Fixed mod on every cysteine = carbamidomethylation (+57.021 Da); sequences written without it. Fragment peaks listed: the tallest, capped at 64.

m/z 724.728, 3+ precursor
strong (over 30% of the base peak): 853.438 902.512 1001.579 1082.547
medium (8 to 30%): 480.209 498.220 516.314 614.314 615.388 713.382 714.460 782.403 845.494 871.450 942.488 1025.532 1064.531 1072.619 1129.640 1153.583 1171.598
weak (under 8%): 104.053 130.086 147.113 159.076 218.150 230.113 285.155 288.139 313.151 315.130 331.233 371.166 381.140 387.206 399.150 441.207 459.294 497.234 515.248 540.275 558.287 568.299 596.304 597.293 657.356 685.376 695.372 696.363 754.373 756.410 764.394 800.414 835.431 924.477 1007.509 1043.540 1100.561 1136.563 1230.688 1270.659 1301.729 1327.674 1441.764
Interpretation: QGETVVVSAATGAVGMVVGQLAK (99%)
Elemental formula: C93H162N26O31S
Explained intensity: 87%
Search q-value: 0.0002
From protein: Oxidoreductase, zincbinding dehydrogenase superfamily protein (ACA1_315630, L8GYF9)
Measured neutral mass: 2171.162 Da
Order not fixed by the main ion series: Q1-E3, T4-V5
Peak identities:
m/z 902.512: y(9)
m/z 1082.547: b(12)-H2O
m/z 853.438: b(9)-H2O
m/z 1001.579: y(10)
m/z 516.314: y(5)
m/z 615.388: y(6)
m/z 782.403: b(8)-H2O
m/z 1129.640: y(12)
m/z 1025.532: b(11)-H2O
m/z 714.460: y(7)
m/z 845.494: y(8)
m/z 1171.598: b(13)
m/z 942.488: b(10)
m/z 1153.583: b(13)-H2O
m/z 713.382: b(7)
m/z 871.450: b(9)
m/z 614.314: b(6)
m/z 1072.619: y(11)
m/z 498.220: b(5)-NH3
m/z 800.414: b(8)
m/z 1327.674: b(15)
m/z 515.248: b(5)
m/z 696.363: b(7)-NH3
m/z 218.150: y(2)
m/z 695.372: b(7)-H2O
m/z 331.233: y(3)
m/z 147.113: y(1)
m/z 597.293: b(6)-NH3
m/z 230.113: int. SAA
m/z 1230.688: y(13)
m/z 1043.540: b(11)
m/z 924.477: b(10)-H2O
m/z 459.294: y(4)
m/z 596.304: b(6)-H2O
m/z 288.139: int. VGM
m/z 104.053: imm M
m/z 497.234: b(5)-H2O
m/z 1100.561: b(12)
m/z 399.150: b(4)-NH3
m/z 315.130: b(3)
m/z 285.155: int. VGQ
m/z 159.076: int. SA
m/z 1270.659: b(14)
m/z 130.086: y(1)-NH3
m/z 1301.729: y(14)
m/z 387.206: int. VGMV

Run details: Species sampled: Acanthamoeba castellanii str. Neff. Recorded for this sample: strain: Neff; material: purified mature cyst walls. Proteins were cut into peptides with trypsin.